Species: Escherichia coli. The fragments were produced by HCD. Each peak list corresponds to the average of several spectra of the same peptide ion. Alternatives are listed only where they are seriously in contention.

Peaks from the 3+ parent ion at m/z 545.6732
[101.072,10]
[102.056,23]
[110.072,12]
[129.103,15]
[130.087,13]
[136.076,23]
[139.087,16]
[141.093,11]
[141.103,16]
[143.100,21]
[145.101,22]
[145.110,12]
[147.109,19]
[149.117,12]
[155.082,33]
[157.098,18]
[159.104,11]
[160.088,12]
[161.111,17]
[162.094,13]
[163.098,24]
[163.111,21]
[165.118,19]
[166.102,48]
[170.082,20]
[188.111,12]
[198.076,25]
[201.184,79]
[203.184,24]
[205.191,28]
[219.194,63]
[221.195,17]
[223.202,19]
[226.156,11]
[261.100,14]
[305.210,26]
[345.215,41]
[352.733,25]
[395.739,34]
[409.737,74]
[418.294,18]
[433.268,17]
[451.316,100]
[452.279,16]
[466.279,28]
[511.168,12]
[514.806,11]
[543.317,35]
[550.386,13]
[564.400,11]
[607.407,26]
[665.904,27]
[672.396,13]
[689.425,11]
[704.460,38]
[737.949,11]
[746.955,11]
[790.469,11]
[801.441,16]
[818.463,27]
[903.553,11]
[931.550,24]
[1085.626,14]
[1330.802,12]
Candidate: [iTRAQ8plex]-LRDELPGVK[iTRAQ8plex], probability 99%
Modifications: an iTRAQ 8-plex tag on the N-terminus and an iTRAQ 8-plex tag on K9 | Molecular formula: C59[13C]14H127N19[15N]2O20 | Calculated monoisotopic mass: 1633.9977 Da | Cleavages seen: 7 of 8 | Protein: Histidine--tRNA ligase (hisS, P60906)
Interpreted peaks:
- 102.056: imm. E
- 305.210: intact tag
- 345.215: b3^2
- 352.733: y4^2
- 409.737: b4^2
- 418.294: b1
- 451.316: y1
- 466.279: b5^2
- 514.806: b6^2
- 543.317: b7^2
- 550.386: y2
- 607.407: y3
- 672.396: b3-NH3
- 689.425: b3
- 704.460: y4
- 790.469: a4
- 801.441: b4-NH3
- 818.463: b4
- 903.553: a5
- 931.550: b5
- 1085.626: b7